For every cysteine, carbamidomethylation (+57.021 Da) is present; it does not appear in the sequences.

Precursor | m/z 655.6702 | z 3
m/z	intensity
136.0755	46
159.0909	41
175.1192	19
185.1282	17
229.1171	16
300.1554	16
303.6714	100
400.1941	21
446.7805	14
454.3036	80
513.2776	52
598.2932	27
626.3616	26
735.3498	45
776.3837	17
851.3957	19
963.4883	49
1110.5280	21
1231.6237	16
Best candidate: RQDIIQTFLDHFFER [high]
PTMs: none; Chemical formula: C90H133N25O25; Monoisotopic mass: 1963.9904 Da; Precursor error: -0.9 ppm; Intensity explained: 33%; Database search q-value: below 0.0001; From protein: DNA mismatch repair protein MutS (mutS, Q8DRW8); Protein positions: 308-322; Taxon: Streptococcus mutans; Residues whose order the peaks leave open: R1-D3, Q6-T7, F8-D10, F12-E14
Explained peaks: 175.1192 -> y1, 400.1941 -> b3, 513.2776 -> b4, 598.2932 -> y4, 626.3616 -> b5, 735.3498 -> y5, 1110.5280 -> y8

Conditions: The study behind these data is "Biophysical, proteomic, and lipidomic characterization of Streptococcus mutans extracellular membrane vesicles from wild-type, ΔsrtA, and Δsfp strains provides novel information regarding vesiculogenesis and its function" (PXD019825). The sample material stems from Streptococcus mutans serotype C. The sample: material: cytoplasmic membrane; medium: Terleckyj defined medium; genotype: wild type. Enzyme: trypsin. Source instrument: Q Exactive HF.